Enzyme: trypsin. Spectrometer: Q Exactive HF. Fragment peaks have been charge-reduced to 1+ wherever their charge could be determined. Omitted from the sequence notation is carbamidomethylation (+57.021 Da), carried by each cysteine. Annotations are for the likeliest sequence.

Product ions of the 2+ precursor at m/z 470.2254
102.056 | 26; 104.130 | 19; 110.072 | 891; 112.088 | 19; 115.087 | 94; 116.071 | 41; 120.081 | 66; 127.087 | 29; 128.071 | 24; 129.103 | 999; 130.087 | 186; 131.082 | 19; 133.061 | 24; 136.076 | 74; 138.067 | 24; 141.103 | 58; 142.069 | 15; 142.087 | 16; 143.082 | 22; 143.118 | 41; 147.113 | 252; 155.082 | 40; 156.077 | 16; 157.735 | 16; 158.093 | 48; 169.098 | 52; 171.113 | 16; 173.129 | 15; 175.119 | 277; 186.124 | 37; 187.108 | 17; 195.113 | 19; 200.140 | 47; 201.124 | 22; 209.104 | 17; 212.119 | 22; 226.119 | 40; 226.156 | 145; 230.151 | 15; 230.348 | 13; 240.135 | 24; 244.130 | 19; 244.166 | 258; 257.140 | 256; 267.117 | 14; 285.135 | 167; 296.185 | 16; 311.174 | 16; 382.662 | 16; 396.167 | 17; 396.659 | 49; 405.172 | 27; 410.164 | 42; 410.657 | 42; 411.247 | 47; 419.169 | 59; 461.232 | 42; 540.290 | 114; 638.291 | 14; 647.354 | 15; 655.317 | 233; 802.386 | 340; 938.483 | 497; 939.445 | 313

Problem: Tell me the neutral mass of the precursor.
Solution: 938.436 Da, found by subtracting 1.00728 from the m/z and multiplying the difference by 2.

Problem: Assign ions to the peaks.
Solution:
- y1 +R, 175.119
- y3 +VH, 411.247
- y4 +E, 540.290
- y5 +D, 655.317
- y6 +F, 802.386
- b2 +HF, 285.135
- y1-17, 158.093
- y5-17, 638.291
- a2, 257.140
- parent, 939.445
- E immonium, 102.056
- H immonium, 110.072
- R-17 immonium, 112.088
- F immonium, 120.081

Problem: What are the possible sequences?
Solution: HFDEVHR [very high]

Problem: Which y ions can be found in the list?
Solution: y1, y3, y4, y5 and y6.

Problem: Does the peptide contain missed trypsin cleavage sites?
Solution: Missed sites: 0.

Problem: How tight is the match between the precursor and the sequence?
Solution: With a calculated m/z of 470.2252, the error comes to +0.4 ppm.